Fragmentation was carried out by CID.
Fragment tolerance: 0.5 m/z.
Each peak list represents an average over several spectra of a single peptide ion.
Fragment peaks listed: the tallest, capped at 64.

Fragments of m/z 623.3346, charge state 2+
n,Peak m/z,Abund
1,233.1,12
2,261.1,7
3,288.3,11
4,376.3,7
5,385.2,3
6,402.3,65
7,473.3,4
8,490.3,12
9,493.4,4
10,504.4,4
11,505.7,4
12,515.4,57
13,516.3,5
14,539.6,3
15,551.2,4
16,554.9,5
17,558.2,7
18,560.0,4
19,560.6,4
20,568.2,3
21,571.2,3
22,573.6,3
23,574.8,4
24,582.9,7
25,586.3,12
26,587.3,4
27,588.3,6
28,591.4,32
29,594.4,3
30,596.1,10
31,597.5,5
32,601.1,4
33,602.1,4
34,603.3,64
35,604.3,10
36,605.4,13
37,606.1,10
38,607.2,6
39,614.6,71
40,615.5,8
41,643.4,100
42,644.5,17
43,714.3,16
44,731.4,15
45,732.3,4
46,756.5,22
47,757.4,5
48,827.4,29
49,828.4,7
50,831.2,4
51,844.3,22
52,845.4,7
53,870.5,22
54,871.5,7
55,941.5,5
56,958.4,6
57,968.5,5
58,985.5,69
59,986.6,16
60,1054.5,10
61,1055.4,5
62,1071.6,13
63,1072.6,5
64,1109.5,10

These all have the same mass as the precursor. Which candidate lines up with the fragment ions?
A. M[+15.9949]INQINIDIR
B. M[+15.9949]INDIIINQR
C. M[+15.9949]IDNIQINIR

C; M[+15.9949]IDNIQINIR. b and y ion matches: 8 for A, 9 for B and 16 for C.

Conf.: confident
Fragment matches: 233.1 a2, 261.1 b2, 288.3 y2, 376.3 b3, 385.2 y3-NH3, 402.3 y3, 473.3 b4-NH3, 490.3 b4, 493.4 y8++, 515.4 y4, 516.3 y4 iso1, 586.3 b5-NH3, 587.3 b5-NH3 iso1, 603.3 b5, 604.3 b5 iso1, 614.6 precursor-H2O++, 643.4 y5, 644.5 y5 iso1, 714.3 b6-NH3, 731.4 b6, 732.3 b6 iso1, 756.5 y6, 757.4 y6 iso1, 827.4 b7-NH3, 828.4 b7-NH3 iso1, 870.5 y7, 871.5 y7 iso1, 941.5 b8-NH3, 958.4 b8, 968.5 y8-NH3, 985.5 y8, 986.6 y8 iso1, 1054.5 b9-NH3, 1055.4 b9-NH3 iso1, 1071.6 b9, 1072.6 b9 iso1